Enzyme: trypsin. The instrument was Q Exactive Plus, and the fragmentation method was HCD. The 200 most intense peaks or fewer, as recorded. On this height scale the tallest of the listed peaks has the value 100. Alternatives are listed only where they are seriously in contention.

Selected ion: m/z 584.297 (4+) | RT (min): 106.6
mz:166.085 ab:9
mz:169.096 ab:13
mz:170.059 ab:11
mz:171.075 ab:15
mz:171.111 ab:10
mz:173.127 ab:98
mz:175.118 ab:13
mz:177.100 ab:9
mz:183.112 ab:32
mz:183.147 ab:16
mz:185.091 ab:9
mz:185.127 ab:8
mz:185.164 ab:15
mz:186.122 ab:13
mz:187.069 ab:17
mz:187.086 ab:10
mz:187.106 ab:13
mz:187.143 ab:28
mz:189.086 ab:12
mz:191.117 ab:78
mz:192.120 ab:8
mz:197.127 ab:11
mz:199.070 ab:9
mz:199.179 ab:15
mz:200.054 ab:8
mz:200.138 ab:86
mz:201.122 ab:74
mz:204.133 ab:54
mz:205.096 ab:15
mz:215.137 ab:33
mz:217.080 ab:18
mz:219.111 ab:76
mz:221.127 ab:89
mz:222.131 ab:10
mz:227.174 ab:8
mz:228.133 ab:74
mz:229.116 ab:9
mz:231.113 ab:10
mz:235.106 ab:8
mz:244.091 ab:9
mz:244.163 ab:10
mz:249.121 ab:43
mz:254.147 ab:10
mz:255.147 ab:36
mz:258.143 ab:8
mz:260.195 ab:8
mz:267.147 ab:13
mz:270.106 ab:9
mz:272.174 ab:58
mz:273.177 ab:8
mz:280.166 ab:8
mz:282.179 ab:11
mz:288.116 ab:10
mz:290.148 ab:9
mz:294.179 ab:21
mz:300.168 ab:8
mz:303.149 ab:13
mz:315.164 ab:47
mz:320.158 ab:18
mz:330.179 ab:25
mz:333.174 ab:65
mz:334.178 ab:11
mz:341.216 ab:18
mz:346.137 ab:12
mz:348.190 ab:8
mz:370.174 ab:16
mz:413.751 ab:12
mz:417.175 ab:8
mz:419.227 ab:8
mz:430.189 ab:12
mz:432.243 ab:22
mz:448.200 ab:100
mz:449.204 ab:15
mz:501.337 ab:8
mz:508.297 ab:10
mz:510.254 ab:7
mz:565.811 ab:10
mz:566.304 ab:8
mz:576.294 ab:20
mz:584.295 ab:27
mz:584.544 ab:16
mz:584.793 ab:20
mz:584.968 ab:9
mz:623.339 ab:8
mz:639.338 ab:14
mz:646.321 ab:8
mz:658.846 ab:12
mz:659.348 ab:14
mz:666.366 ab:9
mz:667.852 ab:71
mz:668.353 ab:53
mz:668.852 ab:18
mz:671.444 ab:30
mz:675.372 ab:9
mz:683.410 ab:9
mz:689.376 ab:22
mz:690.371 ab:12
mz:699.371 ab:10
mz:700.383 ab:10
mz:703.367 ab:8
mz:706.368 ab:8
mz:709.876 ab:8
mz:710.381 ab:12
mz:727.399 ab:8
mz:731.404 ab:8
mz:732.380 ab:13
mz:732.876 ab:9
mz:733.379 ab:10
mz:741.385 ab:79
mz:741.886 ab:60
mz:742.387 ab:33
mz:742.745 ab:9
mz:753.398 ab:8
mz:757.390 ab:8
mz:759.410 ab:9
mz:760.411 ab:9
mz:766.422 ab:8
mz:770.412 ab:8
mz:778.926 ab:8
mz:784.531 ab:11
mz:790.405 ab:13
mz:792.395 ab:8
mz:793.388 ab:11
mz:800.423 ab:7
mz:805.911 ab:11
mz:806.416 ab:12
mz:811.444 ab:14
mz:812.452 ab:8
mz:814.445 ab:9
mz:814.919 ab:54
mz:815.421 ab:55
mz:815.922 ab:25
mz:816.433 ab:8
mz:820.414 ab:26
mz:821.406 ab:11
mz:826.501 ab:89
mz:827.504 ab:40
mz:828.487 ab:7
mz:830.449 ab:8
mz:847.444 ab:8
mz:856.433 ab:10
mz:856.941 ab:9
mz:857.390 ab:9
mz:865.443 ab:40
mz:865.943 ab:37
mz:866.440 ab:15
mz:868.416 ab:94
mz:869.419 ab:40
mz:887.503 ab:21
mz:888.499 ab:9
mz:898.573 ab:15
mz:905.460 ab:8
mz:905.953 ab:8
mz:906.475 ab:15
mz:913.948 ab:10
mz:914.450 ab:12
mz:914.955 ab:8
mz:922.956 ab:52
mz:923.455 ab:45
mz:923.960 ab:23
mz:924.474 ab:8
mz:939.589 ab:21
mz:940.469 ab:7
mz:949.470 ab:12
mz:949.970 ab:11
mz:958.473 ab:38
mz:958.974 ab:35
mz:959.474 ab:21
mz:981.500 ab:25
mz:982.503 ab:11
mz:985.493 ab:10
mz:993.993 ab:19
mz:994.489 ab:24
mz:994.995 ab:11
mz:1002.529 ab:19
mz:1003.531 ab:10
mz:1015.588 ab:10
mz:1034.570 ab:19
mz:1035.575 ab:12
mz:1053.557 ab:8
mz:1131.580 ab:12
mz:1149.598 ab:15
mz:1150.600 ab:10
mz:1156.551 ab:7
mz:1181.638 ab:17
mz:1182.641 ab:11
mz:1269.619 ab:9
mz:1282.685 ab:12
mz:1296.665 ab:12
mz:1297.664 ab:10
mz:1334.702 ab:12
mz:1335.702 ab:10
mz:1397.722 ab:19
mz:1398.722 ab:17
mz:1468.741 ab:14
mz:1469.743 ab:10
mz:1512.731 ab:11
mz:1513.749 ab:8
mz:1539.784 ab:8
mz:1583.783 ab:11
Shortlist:
1. VTFAADTFFGFDRAVLKDEGK (99%)
Formula: C108H160N26O32 | Bond coverage: 16 of 20 | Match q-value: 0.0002 | Neutral mass: 2333.159 Da | Order taken from the database: V1-T2, R13-V15, G20-K21
Ion assignments: 204.133: y(2) | 333.174: y(3) | 448.200: y(4) | 576.294: y(5) | 689.376: y(6) | 1015.588: y(9) | 508.297: y(9)++ | 565.811: y(10)++ | 639.338: y(11)++ | 1334.702: y(12) | 667.852: y(12)++ | 741.385: y(13)++ | 814.919: y(14)++ | 865.443: y(15)++ | 922.956: y(16)++ | 958.473: y(17)++ | 993.993: y(18)++ | 201.122: b(2) | 348.190: b(3) | 419.227: b(4) | 186.122: y(2)-H2O | 187.106: y(2)-NH3 | 315.164: y(3)-H2O | 430.189: y(4)-H2O | 658.846: y(12)-H2O++ | 732.380: y(13)-H2O++ | 805.911: y(14)-H2O++ | 856.433: y(15)-H2O++ | 913.948: y(16)-H2O++ | 949.470: y(17)-H2O++ | 183.112: b(2)-H2O | 330.179: b(3)-H2O | 173.127: a(2) | 584.295: parent++++ | 171.111: internal AV | 177.100: internal FG-CO | 187.069: internal AD | 189.086: internal DT-CO | 191.117: internal FA-CO | 199.070: internal DT-H2O | 205.096: internal FG | 217.080: internal DT | 219.111: internal FA | 221.127: internal TF-CO | 231.113: internal TF-H2O | 249.121: internal TF | 270.106: internal ADT-H2O | 288.116: internal ADT | 290.148: internal FAA | 320.158: internal TFA | 192.120: internal FA-CO iso1 | 222.131: internal TF-CO iso1 | 334.178: y(3) iso1 | 449.204: y(4) iso1 | 584.544: parent++++ iso1 | 584.793: parent++++ iso2 | 659.348: y(12)-H2O++ iso1 | 668.353: y(12)++ iso1 | 668.852: y(12)++ iso2 | 732.876: y(13)-H2O++ iso1 | 733.379: y(13)-H2O++ iso2 | 741.886: y(13)++ iso1 | 742.387: y(13)++ iso2 | 806.416: y(14)-H2O++ iso1 | 815.421: y(14)++ iso1 | 815.922: y(14)++ iso2 | 856.941: y(15)-H2O++ iso1 | 865.943: y(15)++ iso1 | 866.440: y(15)++ iso2 | 914.450: y(16)-H2O++ iso1 | 914.955: y(16)-H2O++ iso2 | 923.455: y(16)++ iso1 | 923.960: y(16)++ iso2 | 949.970: y(17)-H2O++ iso1 | 958.974: y(17)++ iso1 | 959.474: y(17)++ iso2 | 994.489: y(18)++ iso1 | 994.995: y(18)++ iso2 | 1335.702: y(12) iso1